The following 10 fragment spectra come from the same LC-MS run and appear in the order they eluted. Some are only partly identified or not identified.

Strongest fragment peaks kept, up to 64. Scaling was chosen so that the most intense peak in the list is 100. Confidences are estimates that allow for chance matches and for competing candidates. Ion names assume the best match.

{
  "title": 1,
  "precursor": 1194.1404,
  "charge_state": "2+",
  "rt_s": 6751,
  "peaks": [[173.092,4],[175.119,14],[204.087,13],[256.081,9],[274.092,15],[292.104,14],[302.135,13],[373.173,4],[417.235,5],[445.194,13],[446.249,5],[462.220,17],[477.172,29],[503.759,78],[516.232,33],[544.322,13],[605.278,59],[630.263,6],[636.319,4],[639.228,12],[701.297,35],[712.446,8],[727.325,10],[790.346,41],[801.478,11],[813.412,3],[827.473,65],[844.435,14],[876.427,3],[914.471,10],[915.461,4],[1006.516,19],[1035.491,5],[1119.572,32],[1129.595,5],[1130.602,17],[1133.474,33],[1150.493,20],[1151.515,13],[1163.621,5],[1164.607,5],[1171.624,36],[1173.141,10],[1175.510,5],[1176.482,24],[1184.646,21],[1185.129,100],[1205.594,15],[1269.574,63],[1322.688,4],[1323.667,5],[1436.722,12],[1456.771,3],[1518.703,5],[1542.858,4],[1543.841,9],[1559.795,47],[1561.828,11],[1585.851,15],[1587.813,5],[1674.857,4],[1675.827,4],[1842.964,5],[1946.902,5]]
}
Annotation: 175.119: y1 +R, 544.322: y6, 844.435: y9 +GNE, 1559.795: y16, 1674.857: y17 +D, 712.446: b6, 827.473: b7 +D, 1130.602: b10 +TTT, 1542.858: b14, 1842.964: b17 +GNE, 1006.516: y20-H2O(2+), 1184.646: p-H2O(2+), 1185.129: p-NH3(2+), 417.235: int(TTTI)
Candidates, best first:
* RVTINKDTTTIVAEGNEAAVGAR picked at isotope +1 (confidence 80%)

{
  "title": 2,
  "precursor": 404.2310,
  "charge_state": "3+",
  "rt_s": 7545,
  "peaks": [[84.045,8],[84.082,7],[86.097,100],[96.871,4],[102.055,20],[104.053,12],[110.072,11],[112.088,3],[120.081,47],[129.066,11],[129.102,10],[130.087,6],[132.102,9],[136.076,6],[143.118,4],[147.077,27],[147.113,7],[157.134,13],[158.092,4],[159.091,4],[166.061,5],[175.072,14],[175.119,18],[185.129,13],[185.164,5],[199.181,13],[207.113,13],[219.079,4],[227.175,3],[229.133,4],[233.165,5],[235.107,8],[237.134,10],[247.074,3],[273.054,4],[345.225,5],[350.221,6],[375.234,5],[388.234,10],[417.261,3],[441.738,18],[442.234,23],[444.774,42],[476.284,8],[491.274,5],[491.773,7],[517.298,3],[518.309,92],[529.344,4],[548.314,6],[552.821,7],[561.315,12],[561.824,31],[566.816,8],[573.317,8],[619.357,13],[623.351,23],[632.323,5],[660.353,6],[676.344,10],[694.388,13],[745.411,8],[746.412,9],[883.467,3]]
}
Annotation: 175.119: y1 +R, 619.357: y5, 388.234: y6(2+) +R, 444.774: y7(2+) +L, 518.309: y8(2+) +F, 561.824: y9(2+) +S, 175.072: b2 +SS, 158.092: y1-NH3, 552.821: y9-H2O(2+), 573.317: b5-H2O, 147.077: a2, 157.134: int(LA-CO), 185.129: int(LA), 207.113: int(SF-CO), 235.107: int(SF), 417.261: int(FLR), 86.097: immonium L/I, 112.088: immonium R-NH3, 120.081: immonium F, 136.076: immonium Y
Candidates, best first:
* SSFLRPLAYR picked at isotope +1 (confidence 99%)
Modifications: none

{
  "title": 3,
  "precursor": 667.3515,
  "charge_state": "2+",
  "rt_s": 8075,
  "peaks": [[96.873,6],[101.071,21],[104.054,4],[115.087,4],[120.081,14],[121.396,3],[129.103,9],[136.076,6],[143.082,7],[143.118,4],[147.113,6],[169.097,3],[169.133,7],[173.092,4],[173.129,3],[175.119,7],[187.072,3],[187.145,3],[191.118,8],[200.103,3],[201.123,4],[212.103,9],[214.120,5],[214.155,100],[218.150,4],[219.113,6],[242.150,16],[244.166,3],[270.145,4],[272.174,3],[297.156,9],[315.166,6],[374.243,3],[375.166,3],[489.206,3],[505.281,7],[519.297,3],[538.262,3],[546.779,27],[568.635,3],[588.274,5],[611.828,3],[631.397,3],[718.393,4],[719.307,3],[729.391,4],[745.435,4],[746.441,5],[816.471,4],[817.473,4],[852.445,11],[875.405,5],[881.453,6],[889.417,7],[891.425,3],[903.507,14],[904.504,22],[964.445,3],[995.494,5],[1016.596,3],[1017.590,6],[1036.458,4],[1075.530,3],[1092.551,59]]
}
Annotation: 147.113: y1 +K, 218.150: y2 +A, 374.243: y4 +GV, 505.281: y5 +M, 718.393: y7 +NV, 881.453: y8 +Y, 995.494: y9 +N, 1092.551: y10 +P, 546.779: y10(2+), 242.150: b2 +[Carbamidomethyl]-AI, 129.103: y1-H2O, 201.123: y2-NH3, 1075.530: y10-NH3, 538.262: y10-NH3(2+), 101.071: a1, 214.155: a2, 212.103: int(PN), 214.120: int(NV), 375.166: int(PNY), 489.206: int(PNYN), 588.274: int(PNYNV), 104.054: immonium M, 136.076: immonium Y
Candidates, best first:
* [Carbamidomethyl]-AIPNYNVMGVAK (confidence 65%)

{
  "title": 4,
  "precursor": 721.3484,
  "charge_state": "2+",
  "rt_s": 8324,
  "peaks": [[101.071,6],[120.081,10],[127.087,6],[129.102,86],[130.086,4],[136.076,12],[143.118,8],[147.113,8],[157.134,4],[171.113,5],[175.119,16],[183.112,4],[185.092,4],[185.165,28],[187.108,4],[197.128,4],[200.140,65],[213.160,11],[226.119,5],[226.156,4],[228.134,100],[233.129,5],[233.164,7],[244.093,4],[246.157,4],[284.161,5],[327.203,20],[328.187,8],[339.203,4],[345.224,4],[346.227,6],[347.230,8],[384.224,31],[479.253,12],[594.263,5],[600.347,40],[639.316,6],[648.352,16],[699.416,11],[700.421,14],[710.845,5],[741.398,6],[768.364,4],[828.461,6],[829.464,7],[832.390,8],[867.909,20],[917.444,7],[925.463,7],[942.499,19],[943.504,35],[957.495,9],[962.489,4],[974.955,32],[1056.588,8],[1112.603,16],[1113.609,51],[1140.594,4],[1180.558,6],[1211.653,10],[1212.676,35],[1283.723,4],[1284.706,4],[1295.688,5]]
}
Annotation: 147.113: y1 +K, 347.230: y3 +SI, 962.489: y8, 1180.558: y10 +SM, 639.316: y11(2+) +P, 129.102: y1-H2O, 130.086: y1-NH3, 233.129: a2, 101.071: immonium Q, 136.076: immonium Y
Candidates, best first:
* YPSMEVMQQSIK picked at isotope +1 (confidence 65%)

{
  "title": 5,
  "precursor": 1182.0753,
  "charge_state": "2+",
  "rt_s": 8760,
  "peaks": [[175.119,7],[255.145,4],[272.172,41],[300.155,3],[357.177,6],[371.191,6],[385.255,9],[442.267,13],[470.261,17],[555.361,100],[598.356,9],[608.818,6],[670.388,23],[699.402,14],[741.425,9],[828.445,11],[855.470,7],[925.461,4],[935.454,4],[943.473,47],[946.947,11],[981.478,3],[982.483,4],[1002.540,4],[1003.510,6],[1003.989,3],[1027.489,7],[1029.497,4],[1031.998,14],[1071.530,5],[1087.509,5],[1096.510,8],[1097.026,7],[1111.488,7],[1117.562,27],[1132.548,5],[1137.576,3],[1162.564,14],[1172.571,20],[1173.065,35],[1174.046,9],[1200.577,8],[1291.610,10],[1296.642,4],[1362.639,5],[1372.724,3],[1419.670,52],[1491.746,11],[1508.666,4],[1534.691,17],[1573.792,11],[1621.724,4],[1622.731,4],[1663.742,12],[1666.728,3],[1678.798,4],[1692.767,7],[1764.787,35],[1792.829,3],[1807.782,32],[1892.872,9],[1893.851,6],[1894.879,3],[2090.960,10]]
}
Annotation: 175.119: y1 +R, 272.172: y2 +P, 385.255: y3 +I, 555.361: y5 +GL, 670.388: y6 +N[Deamidated], 741.425: y7 +A, 855.470: y8 +N, 1002.540: y9 +F, 1162.564: y10 +C[Carbamidomethyl], 1291.610: y11 +E, 1362.639: y12 +A, 1419.670: y13 +G, 1534.691: y14 +D, 1663.742: y15 +E, 1764.787: y16 +T, 1892.872: y17 +K, 946.947: y17(2+), 1031.998: y19(2+) +GL, 1096.510: y20(2+) +E, 300.155: b3 +VAE, 357.177: b4 +G, 470.261: b5 +L, 598.356: b6 +K, 699.402: b7 +T, 828.445: b8 +E, 943.473: b9 +D, 1071.530: b11 +GA, 1200.577: b12 +E, 1621.724: b15 +C[Carbamidomethyl]FN, 1692.767: b16 +A, 1807.782: b17 +N[Deamidated], 2090.960: b20 +GLI, 255.145: y2-NH3, 1087.509: y20-H2O(2+), 925.461: b9-H2O, 982.483: b10-H2O, 442.267: a5, 1172.571: p-H2O(2+), 1173.065: p-NH3(2+), 371.191: int(AEGL), 1622.731: b15+i
Candidates, best first:
* VAEGLKTEDGAEC[Carbamidomethyl]FNAN[Deamidated]GLIPR picked at isotope +1 (confidence 90%)
Modifications: carbamidomethylation on C13 and deamidation on N17

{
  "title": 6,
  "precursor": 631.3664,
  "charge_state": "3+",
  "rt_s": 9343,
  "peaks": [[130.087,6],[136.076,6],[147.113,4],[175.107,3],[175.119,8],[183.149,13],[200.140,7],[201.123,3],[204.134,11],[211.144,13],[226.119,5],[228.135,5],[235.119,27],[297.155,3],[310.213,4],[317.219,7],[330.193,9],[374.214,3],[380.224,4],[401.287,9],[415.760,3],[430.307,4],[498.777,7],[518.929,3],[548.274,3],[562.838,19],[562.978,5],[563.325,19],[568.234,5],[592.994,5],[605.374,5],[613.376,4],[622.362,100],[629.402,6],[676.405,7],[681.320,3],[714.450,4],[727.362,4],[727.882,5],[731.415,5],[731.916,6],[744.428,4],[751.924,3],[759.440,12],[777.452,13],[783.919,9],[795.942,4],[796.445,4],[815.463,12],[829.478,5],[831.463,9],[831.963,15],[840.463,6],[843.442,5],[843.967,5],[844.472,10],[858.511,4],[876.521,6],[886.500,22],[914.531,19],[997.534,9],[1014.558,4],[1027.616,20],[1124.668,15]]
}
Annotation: 147.113: y1 +K, 204.134: y2 +G, 317.219: y3 +I, 430.307: y4 +L, 714.450: y7 +GNL, 829.478: y8 +N[Deamidated], 886.500: y9 +G, 1014.558: y10 +Q, 676.405: b6, 777.452: b7 +T, 876.521: b8 +V, 130.087: y1-NH3, 997.534: y10-NH3, 330.193: b6-NH3(2+), 759.440: b7-H2O, 380.224: b7-H2O(2+), 858.511: b8-H2O, 136.076: immonium Y
Candidates, best first:
* KLSYIATVQGN[Deamidated]GNLLIGK picked at isotope +2 (confidence 90%)
Modifications: deamidation on N11

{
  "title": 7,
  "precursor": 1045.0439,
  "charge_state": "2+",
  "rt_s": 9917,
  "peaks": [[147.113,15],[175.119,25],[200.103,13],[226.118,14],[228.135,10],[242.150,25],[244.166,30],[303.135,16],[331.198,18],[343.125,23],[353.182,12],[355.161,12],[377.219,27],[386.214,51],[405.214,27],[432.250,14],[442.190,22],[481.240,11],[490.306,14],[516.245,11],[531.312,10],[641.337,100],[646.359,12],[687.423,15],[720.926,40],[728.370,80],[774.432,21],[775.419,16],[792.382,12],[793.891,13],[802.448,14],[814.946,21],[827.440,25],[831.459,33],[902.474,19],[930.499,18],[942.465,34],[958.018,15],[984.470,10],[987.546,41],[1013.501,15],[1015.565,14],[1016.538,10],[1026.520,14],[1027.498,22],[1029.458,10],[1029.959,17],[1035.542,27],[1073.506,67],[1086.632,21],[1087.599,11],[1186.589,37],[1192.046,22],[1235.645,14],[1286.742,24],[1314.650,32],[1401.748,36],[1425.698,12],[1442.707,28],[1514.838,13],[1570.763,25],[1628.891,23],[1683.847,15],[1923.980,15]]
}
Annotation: 175.119: y1 +R, 386.214: y3 +PN, 641.337: y6 +PGT, 728.370: y7 +S, 827.440: y8 +V, 942.465: y9 +D, 1073.506: y10 +M, 1186.589: y11 +I, 1314.650: y12 +Q, 1442.707: y13 +Q, 1570.763: y14 +Q, 1683.847: y15 +L, 242.150: b3 +LAG, 405.214: b4 +Y, 646.359: b6 +LQ, 902.474: b8 +QQ, 1015.565: b9 +I, 377.219: a4, 353.182: int(PGTP)
Candidates, best first:
* LAGYLQQQIMDVSPGTPNR picked at isotope +1 (confidence 90%)
Modifications: none

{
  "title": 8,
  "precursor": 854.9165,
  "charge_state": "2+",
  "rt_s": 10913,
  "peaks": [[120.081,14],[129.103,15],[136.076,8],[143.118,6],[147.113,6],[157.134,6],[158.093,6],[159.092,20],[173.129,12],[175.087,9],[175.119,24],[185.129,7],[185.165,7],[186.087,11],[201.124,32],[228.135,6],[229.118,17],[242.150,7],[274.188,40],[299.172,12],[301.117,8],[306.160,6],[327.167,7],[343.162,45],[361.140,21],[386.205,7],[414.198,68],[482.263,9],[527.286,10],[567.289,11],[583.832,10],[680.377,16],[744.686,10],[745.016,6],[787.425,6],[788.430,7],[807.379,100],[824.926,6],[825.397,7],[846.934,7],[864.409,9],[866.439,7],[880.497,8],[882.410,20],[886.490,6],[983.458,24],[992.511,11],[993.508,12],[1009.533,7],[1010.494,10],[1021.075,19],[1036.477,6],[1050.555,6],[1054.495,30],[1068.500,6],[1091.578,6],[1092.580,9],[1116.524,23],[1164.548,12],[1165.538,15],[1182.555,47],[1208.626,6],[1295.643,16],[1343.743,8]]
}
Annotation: 175.119: y1 +R, 274.188: y2 +V, 825.397: y6, 882.410: y7 +G, 983.458: y8 +T, 1054.495: y9 +A, 1182.555: y10 +Q, 1295.643: y11 +I, 229.118: b2 +DL, 343.162: b3 +N, 414.198: b4 +A, 527.286: b5 +I, 158.093: y1-NH3, 807.379: y6-H2O, 1036.477: y9-H2O, 1164.548: y10-H2O, 1165.538: y10-NH3, 866.439: b9-H2O, 201.124: a2, 386.205: a4, 157.134: int(AI-CO), 185.129: int(AI), 186.087: int(NA), 228.135: int(LN), 242.150: int(IQ), 299.172: int(LNA), 120.081: immonium F, 159.092: immonium W
Candidates, best first:
* DLNAIQATGW[Oxidation]FSDVR (confidence 70%)

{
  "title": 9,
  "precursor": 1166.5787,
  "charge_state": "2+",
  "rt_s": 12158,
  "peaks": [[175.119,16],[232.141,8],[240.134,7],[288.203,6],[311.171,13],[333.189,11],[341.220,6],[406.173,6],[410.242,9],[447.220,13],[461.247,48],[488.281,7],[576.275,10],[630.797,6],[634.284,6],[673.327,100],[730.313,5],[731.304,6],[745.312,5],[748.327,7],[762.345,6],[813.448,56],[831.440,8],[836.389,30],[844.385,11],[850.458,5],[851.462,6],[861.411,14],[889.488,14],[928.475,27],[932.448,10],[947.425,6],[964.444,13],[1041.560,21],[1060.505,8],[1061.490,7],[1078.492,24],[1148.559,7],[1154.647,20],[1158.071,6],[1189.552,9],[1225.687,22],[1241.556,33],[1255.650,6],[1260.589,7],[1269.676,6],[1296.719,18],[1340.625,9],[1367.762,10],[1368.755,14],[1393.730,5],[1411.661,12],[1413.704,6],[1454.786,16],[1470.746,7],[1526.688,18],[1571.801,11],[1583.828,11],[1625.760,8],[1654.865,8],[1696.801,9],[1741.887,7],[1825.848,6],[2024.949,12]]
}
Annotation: 175.119: y1 +R, 288.203: y2 +L, 488.281: y4 +AE, 813.448: y7 +PVE, 928.475: y8 +D, 1041.560: y9 +L, 1154.647: y10 +L, 1225.687: y11 +A, 1296.719: y12 +A, 1367.762: y13 +A, 1454.786: y14 +S, 1583.828: y15 +E, 1654.865: y16 +A, 1741.887: y17 +S, 748.327: b8, 730.313: b8-H2O, 1368.755: y13+i
Candidates, best first:
* LTAC[Carbamidomethyl]GSSAESAAALLDPVEAELR picked at isotope +1 (confidence 99%)
Modifications: carbamidomethylation on C4

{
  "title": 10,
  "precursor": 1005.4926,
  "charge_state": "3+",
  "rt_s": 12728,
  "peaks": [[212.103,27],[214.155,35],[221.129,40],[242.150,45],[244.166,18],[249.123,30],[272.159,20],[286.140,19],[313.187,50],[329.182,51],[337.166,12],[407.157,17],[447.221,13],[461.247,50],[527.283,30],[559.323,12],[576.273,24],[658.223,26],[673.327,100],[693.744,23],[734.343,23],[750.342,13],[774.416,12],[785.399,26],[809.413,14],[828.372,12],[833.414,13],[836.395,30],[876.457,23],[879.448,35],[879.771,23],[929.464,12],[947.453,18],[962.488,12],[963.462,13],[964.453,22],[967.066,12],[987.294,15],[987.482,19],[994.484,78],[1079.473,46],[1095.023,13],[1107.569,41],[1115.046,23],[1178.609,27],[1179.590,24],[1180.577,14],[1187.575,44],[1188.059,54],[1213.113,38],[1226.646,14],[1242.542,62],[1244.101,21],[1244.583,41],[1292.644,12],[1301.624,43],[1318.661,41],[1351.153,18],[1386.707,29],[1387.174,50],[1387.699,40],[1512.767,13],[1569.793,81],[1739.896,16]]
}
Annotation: no assignments
Candidates, best first: unknown

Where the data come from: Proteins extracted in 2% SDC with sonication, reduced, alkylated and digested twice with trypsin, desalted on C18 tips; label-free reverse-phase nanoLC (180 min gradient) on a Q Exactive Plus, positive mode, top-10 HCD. Recorded for this sample: organism: Synechococcus; treatment: cyanophage infection. Proteolysis: trypsin. Fragmentation technique: HCD.